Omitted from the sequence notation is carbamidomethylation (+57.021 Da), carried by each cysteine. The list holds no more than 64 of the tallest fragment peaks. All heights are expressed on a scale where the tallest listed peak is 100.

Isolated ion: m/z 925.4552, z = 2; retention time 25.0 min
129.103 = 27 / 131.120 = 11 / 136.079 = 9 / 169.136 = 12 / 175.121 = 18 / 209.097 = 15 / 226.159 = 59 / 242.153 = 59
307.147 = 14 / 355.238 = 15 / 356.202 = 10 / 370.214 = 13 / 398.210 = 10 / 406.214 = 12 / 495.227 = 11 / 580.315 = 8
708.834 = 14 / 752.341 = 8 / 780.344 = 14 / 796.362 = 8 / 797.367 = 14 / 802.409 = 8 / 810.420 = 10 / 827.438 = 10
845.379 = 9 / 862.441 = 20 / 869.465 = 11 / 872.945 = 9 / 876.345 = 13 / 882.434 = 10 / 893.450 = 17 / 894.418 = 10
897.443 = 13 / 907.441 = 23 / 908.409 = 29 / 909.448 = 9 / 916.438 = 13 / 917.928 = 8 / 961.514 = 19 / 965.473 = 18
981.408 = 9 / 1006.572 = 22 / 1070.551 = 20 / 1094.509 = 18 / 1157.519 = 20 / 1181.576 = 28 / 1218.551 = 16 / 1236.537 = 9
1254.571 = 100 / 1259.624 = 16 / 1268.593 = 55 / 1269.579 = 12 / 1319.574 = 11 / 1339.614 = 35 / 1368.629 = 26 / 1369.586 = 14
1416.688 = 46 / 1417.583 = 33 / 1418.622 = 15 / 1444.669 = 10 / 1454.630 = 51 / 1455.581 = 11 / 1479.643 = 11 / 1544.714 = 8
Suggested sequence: (pyro)-QPPKPPQIHYCDVCK (90%)
PTMs: cyclisation to pyroglutamate on the N-terminus
Chemical formula: C82H124N22O23S2
Calculated mass: 1848.8651 Da
Error: +16.6 ppm
Cleavages seen: 6 of 14
Protein match: Zinc finger RNA-binding protein (ZFR, Q96KR1)
Taxon: Homo sapiens
Measured neutral mass: 1848.896 Da
Order not shown by the fragments: Q1-P3, P6-I8, H9-D12, C14-K15
Fragment annotation:
| m/z | ion |
|---|---|
| 129.10 | y1-H2O |
| 136.08 | Y immonium |
| 307.15 | y2 |
| 406.21 | y3 |
| 708.83 | y11^2 |
| 916.44 | parent-H2O^2 |
| 981.41 | y7 |
| 1319.57 | y10 |
| 1416.69 | a12 |
| 1444.67 | b12 |
| 1544.71 | y12 |

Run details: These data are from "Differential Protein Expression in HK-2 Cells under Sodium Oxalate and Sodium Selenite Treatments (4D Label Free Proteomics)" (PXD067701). Species: Homo sapiens. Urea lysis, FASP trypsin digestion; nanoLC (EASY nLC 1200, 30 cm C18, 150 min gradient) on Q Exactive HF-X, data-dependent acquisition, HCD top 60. The sample: strain: HK-2; material: cells; treatment: sodium oxalate. The peptides come from proteins digested with trypsin. The fragments were produced by HCD.